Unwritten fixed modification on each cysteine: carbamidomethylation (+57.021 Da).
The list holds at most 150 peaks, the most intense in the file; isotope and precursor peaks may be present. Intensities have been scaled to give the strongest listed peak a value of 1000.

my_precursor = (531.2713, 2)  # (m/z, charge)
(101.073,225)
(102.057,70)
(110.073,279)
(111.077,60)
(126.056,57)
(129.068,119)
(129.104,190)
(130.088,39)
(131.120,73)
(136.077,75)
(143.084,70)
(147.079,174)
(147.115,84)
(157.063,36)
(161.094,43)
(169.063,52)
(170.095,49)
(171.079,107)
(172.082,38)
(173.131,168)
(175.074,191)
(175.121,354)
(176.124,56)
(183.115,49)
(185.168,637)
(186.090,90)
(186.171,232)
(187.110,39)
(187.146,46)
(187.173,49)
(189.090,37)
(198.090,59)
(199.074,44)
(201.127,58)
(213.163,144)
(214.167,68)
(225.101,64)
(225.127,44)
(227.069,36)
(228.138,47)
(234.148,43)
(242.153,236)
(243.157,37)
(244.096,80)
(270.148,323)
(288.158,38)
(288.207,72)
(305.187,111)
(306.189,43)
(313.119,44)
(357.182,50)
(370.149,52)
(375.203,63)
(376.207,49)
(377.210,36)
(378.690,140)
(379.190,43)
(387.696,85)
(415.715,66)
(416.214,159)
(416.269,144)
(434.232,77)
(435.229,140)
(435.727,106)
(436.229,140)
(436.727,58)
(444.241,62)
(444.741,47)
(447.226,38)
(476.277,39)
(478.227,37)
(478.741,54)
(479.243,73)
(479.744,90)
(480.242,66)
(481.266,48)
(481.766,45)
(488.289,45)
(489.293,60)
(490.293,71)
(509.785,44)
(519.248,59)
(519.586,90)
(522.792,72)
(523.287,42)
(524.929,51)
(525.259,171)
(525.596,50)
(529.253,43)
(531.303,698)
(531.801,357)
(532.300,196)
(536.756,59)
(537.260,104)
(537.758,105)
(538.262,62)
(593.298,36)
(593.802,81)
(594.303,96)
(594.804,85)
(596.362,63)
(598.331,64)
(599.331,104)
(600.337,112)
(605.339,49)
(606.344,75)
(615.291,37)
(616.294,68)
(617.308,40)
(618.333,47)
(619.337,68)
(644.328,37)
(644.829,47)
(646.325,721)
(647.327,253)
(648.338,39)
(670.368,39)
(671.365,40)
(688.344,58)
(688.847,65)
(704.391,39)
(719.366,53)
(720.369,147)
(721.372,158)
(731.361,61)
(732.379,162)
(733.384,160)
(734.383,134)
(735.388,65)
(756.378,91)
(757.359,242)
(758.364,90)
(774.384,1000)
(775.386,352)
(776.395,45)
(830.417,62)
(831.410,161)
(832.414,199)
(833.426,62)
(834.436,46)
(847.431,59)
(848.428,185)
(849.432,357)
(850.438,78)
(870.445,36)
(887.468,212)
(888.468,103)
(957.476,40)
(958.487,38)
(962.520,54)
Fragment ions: y1 +R = 175.12, y2 +I = 288.21, y3 +Q = 416.27, y5 +DD = 646.33, y6 +Q = 774.38, y6^2 = 387.70, y7 +I = 887.47, y7^2 = 444.24, b2 +SS = 175.07, b3 +I = 288.16, y6-18 = 756.38, y6-17 = 757.36, y6-18^2 = 378.69, y7-17 = 870.45, y7-18^2 = 435.23, y8-17 = 957.48, y8-17^2 = 479.24, b2-18 = 157.06, b3-18 = 270.15, a2 = 147.08, int(IQD) = 357.18, Q immonium = 101.07, y1 iso1 = 176.12, y6-18^2 iso1 = 379.19, y7-18^2 iso1 = 435.73, y7^2 iso1 = 444.74, y5 iso1 = 647.33, y6-17 iso1 = 758.36, y6 iso1 = 775.39, y6 iso2 = 776.40, y7 iso1 = 888.47, y8-17 iso1 = 958.49
Candidates, best first: {"SSIQDDQIR": "99%"}
Modifications: none; Formula: C42H72N14O18; Theoretical neutral mass: 1060.5149 Da; Precursor mass error: +12.4 ppm; Share of listed intensity explained: 34%; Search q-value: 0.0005; From protein: Nucleotide-binding protein CKN69_10690 (CKN69_10690, A0A2R8A173); Protein's organism: Carnobacterium divergens; Observed mass: 1060.528 Da; Residues the ladder does not order: none
Probable second peptide in the scan: VIQDAVEGTK, 2+, precursor 530.29. Ions: y1 = 147.12, b2 = 213.16, y3 = 305.19, y4 = 434.23, y7 = 719.37, y8 = 847.43

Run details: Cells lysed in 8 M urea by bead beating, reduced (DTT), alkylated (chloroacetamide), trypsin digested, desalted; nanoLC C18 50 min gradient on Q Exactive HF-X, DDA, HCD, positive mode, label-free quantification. Proteins were subjected to digestion with trypsin. Run on Q Exactive HF-X, fragmented with HCD.